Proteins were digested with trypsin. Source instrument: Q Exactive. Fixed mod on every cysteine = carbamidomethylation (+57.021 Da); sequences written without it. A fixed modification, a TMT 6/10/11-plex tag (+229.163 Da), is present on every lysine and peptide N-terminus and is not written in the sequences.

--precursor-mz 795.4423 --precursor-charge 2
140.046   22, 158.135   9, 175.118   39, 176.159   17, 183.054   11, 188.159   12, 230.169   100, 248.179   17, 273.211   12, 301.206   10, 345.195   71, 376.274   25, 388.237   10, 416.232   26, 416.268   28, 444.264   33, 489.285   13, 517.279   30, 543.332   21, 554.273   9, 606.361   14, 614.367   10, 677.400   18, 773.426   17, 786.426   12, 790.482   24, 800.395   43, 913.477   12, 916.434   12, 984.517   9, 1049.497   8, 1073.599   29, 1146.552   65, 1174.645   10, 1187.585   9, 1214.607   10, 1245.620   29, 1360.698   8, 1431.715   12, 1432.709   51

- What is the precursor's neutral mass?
  It is 1588.870 Da, since (m/z − 1.00728) × 2 gives that value.

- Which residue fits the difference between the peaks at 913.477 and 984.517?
  Here the gap is 71.040, a match for alanine (A) with its residue mass of 71.037.

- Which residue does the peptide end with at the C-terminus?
  The residue is lysine (K).

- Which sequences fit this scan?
  1. GETPADIATEK [99%]

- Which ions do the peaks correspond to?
  cleaved tag 230.169, y1 376.274, a2 388.237, b2 416.232, a3 489.285, b3 517.279, y3 606.361, y4 677.400, prec-H2O++ 786.426, y5 790.482, b6 800.395, b7 913.477, b8 984.517, y8 1073.599, y9 1174.645, b10 1214.607

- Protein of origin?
  Palmitoyltransferase (NEMVEDRAFT_v1g183779, A7RZK6), residues 120 to 130.

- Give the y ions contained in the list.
  y1, y3, y4, y5, y8 and y9.

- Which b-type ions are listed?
  b2, b3, b6, b7, b8 and b10.